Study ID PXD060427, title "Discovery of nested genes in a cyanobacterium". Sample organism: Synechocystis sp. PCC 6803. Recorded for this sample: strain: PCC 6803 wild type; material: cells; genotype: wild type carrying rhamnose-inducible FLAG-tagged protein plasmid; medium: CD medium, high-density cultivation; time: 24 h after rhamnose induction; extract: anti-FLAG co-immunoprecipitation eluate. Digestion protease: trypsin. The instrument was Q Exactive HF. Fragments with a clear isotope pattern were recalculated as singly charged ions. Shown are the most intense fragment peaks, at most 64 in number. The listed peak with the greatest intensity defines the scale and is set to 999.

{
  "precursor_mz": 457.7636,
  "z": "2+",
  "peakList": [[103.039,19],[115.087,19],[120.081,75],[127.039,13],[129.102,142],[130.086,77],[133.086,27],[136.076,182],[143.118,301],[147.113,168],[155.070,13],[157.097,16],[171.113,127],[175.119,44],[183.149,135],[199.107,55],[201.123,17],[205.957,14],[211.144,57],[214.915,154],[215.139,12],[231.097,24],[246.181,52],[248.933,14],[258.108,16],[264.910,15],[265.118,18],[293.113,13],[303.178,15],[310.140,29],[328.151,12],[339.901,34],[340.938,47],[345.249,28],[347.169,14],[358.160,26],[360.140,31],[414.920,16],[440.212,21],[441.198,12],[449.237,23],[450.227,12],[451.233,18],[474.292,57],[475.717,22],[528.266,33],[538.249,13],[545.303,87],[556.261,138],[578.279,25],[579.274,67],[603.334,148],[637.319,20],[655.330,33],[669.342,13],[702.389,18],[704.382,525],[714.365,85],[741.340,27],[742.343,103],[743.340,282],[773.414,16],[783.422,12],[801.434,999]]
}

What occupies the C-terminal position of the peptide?
Lysine, written K.

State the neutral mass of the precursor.
Take the m/z, subtract 1.00728, multiply what remains by 2, and you get 913.513 Da.

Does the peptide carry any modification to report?
No, nothing to report.

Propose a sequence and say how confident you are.
LPTEEVVK
Estimated probability: 0.99

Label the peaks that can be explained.
mz,ion
147.113,y1
246.181,y2
345.249,y3
474.292,y4
603.334,y5
704.382,y6
801.434,y7
211.144,b2
669.342,b6
129.102,y1-H2O
130.086,y1-NH3
783.422,y7-H2O
183.149,a2
171.113,int PT-CO
199.107,int PT
231.097,int TE
310.140,int PTE-H2O
328.151,int PTE
358.160,int EEV
360.140,int TEE
556.261,int PTEEV
655.330,int PTEEVV